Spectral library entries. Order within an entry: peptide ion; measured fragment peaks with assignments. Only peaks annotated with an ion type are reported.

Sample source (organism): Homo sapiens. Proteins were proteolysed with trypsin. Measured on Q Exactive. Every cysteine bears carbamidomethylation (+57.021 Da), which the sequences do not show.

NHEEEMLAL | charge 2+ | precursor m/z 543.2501
[
* 185.128 = 47 "y2-H2O"
* 203.138 = 230 "y2"
* 235.082 = 23 "b2-NH3"
* 252.108 = 145 "b2"
* 381.149 = 65 "b3"
* 510.193 = 63 "b4"
* 639.233 = 548 "b5"
* 752.263 = 32 "b6-H2O"
* 753.245 = 64 "b6-NH3"
* 770.274 = 1000 "b6"
* 855.364 = 57 "a7"
* 883.355 = 376 "b7"
* 954.393 = 73 "b8"
]
Estimated confidence: very high

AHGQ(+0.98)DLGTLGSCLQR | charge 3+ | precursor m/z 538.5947
[
* 175.118 = 207 "y1"
* 209.102 = 73 "b2"
* 510.193 = 70 "b5"
* 576.297 = 404 "y4"
* 623.276 = 69 "b6"
* 663.319 = 166 "y5"
* 702.335 = 70 "y6-H2O"
* 720.341 = 1000 "y6"
* 763.338 = 325 "b8-H2O"
* 781.352 = 196 "b8"
* 833.423 = 66 "y7"
]
Estimated confidence: high